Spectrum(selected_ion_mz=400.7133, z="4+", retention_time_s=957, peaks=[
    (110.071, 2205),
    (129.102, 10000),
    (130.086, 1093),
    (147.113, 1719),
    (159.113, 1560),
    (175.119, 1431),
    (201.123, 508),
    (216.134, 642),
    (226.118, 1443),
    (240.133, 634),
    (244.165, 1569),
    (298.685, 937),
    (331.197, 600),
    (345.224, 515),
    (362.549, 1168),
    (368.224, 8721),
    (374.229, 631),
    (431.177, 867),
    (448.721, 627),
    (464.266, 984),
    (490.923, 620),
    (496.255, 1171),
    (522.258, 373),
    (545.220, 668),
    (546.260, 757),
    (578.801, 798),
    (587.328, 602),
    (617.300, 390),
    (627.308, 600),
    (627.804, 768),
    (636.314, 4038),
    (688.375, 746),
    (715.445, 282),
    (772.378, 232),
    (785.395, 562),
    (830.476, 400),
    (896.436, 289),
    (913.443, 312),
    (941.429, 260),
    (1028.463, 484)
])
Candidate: LSKDLDRPESQSPK (very high)
Chemical formula: C67H114N20O25
Calculated monoisotopic mass: 1598.8264 Da
Mass error: -1.4 ppm
Bonds covered: 9 of 13
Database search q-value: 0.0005
Precursor neutral mass: 1598.824 Da
Fragment matches:
y1-H2O 129.102
y1-NH3 130.086
y1 147.113
b2 201.123
y2 244.165
y3 331.197
y13³⁺ 496.255
y9²⁺ 522.258
y10²⁺ 578.801
y11-H2O²⁺ 627.308
y11-NH3²⁺ 627.804
y11²⁺ 636.314
y7 772.378

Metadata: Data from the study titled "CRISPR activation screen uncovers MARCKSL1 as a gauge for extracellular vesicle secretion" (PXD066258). The biological source of the sample is Homo sapiens. The peptides result from digestion with trypsin. Fragmentation technique: HCD.